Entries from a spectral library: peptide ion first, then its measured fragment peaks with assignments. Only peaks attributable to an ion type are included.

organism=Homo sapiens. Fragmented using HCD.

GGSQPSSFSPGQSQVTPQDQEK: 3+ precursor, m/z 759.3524
115.050  0.05 [b2]
147.113  0.04 [y1]
184.072  0.08 [b3-H2O]
198.087  0.16 [SQ-H2O internal]
201.124  0.04 [VT internal]
202.083  0.08 [b3]
216.098  0.21 [SQ internal]
283.140  0.16 [PGQ internal]
312.130  0.27 [b4-H2O]
330.141  0.18 [b4]
341.146  0.04 [PQD internal]
370.172  0.08 [GSQP internal]
372.680  0.21 [y6 2+]
404.215  0.06 [y3]
423.203  0.08 [y7 2+]
469.205  0.04 [PQDQ internal]
498.232  0.07 [PGQSQ internal]
506.223  0.06 [PSSFS internal]
514.228  0.05 [b6]
519.241  0.12 [y4]
527.762  0.05 [y9-H2O 2+]
597.297  0.06 [PGQSQV internal]
601.256  0.04 [b7]
647.300  0.05 [y5]
712.838  0.05 [y13-NH3 2+]
721.349  0.25 [y13 2+]
730.315  0.06 [b8-H2O]
744.352  1.00 [y6]
748.328  0.08 [b8]
764.863  0.10 [y14 2+]
817.345  0.10 [b9-H2O]
827.392  0.06 [y7-H2O]
835.358  0.12 [b9]
845.399  0.73 [y7]
944.468  0.38 [y8]
964.950  0.05 [y18-H2O 2+]
973.961  0.08 [y18 2+]
1055.500  0.07 [y9-NH3]
1072.526  0.07 [y9]
1117.496  0.05 [b12]
1159.560  0.17 [y10]
1332.584  0.04 [b14]
1441.692  0.06 [y13]
Posterior probability: 99%